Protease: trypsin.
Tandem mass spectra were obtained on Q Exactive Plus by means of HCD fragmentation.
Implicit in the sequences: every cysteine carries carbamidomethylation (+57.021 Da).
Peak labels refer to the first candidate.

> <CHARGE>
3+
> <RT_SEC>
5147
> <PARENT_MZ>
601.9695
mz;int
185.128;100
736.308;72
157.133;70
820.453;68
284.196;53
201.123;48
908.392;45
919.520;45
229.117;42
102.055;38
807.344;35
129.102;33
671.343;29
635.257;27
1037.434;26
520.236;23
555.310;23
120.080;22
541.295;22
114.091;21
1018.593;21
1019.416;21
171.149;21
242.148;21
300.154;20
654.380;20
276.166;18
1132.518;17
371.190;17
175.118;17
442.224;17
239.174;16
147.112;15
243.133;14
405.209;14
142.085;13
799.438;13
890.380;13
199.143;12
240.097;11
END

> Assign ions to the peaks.
  185.128 int. AL
  736.308 y6
  157.133 int. AL-CO
  284.196 int. VAL
  201.123 a2
  908.392 y8
  229.117 b2
  102.055 imm(E)
  807.344 y7
  635.257 y5
  1037.434 y9
  520.236 y4
  541.295 b6
  1019.416 y9-H2O
  242.148 int. AAV
  300.154 b3
  654.380 b7
  276.166 y2
  371.190 b4
  175.118 y1
  243.133 int. LE
  405.209 y3
  890.380 y8-H2O

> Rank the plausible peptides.
- VEAAVALLETATDDETR: 99%

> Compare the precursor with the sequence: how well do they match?
Theoretical m/z 601.9705; mass error -1.7 ppm.

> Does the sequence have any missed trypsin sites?
The peptide contains none.